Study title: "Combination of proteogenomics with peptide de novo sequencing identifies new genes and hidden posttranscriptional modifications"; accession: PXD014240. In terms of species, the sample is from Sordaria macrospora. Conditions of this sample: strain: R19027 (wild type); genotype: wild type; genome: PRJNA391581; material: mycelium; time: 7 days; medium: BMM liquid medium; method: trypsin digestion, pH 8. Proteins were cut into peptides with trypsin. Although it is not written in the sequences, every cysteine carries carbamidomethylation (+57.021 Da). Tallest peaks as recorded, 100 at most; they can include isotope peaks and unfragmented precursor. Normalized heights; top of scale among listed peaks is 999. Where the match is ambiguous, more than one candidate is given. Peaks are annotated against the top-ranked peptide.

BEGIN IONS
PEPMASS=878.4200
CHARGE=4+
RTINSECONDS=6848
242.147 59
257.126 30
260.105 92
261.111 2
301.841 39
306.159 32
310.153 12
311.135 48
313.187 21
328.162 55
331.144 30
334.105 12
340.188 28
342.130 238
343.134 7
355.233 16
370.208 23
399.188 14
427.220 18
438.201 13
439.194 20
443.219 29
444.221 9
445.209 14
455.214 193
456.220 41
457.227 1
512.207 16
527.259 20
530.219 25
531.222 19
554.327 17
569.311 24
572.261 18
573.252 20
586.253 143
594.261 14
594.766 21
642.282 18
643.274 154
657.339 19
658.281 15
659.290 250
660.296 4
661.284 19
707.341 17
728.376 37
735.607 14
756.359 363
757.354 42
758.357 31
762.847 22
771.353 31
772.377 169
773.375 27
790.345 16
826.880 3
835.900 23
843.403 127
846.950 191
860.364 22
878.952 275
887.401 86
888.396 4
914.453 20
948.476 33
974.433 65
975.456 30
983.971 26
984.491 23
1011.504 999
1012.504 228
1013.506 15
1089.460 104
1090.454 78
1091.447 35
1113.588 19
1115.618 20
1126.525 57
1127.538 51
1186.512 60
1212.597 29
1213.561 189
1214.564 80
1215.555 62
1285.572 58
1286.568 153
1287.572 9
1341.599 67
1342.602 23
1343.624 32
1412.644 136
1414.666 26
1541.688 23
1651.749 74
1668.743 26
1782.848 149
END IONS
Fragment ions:
306.159 y2 +MR
443.219 y3 +H
572.261 y4 +E
659.290 y5 +S
772.377 y6 +L
843.403 y7 +A
914.453 y8 +A
1011.504 y9 +P
1126.525 y10 +D
1213.561 y11 +S
1412.644 y13 +AQ
342.130 b3 +DPE
455.214 b4 +I
586.253 b5 +M
643.274 b6 +G
756.359 b7 +I
887.401 b8 +M
974.433 b9 +S
1089.460 b10 +D
1186.512 b11 +P
1285.572 b12 +V
1651.749 y15-NH3
427.220 a4
257.126 internal-QQ
260.105 internal-MQ
313.187 internal-QAI
328.162 internal-QQA
331.144 internal-MQA
334.105 internal-MSD
340.188 internal-PEI
355.233 internal-ILQ
370.208 internal-LQQ
399.188 internal-SDPV
456.220 internal-QQAQ
261.111 internal-MQ isotope
343.134 b3 isotope
444.221 y3 isotope
457.227 internal-QQAQ isotope
660.296 y5 isotope
773.375 y6 isotope
1012.504 y9 isotope
1013.506 y9 2nd isotope
1090.454 b10 isotope
1127.538 y10 isotope
1214.564 y11 isotope
1286.568 b12 isotope
1287.572 b12 2nd isotope
Suggested sequence: DPEIMGIMSDPVMQAILQQAQSDPAALSEHMR isolated at M+1 (tentative, 45%) or DPEIMGIMSDPVMQAILQQ[+0.9840]AQSDPAALSEHMR (doubtful, 35%)
Protein: STI1 domain-containing protein (SMACR_01394, A0A8S8ZUE7); Residues: 524-555; Organism: Sordaria macrospora